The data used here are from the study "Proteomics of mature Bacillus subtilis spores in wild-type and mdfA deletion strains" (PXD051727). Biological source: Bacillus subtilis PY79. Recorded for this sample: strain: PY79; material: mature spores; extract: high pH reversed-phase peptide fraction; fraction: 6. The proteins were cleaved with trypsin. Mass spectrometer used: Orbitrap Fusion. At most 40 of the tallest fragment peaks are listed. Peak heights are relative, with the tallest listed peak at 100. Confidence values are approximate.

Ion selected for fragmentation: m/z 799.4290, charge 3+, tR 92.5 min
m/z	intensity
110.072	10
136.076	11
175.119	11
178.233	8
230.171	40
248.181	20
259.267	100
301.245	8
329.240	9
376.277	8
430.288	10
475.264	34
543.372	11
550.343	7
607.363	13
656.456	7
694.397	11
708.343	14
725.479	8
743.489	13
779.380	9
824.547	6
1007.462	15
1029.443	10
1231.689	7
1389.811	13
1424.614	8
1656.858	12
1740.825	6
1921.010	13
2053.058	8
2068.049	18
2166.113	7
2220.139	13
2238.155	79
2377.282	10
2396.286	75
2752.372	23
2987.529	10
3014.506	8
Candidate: [+229.1629]-VTIISVIPSIDTGVC[+57.0215]DAQTR with a sodium ion in place of a proton (+21.982 Da); the site is not settled
Match confidence: 40%
Lower-ranked matches: none
Ion assignments:
110.072	10	unassigned
136.076	11	unassigned
175.119	11	y1
178.233	8	unassigned
230.171	40	intact tag
248.181	20	unassigned
259.267	100	unassigned
301.245	8	a1
329.240	9	b1
376.277	8	unassigned
430.288	10	b2
475.264	34	y4
543.372	11	b3
550.343	7	unassigned
607.363	13	unassigned
656.456	7	b4
694.397	11	unassigned
708.343	14	unassigned
725.479	8	b5-H2O
743.489	13	b5
779.380	9	unassigned
824.547	6	b6-H2O
1007.462	15	y9
1029.443	10	unassigned
1231.689	7	unassigned
1389.811	13	b11
1424.614	8	y13-NH3
1656.858	12	unassigned
1740.825	6	y16
1921.010	13	unassigned
2053.058	8	unassigned
2068.049	18	y19
2166.113	7	unassigned
2220.139	13	unassigned
2238.155	79	unassigned
2377.282	10	unassigned
2396.286	75	p
2752.372	23	unassigned
2987.529	10	unassigned
3014.506	8	unassigned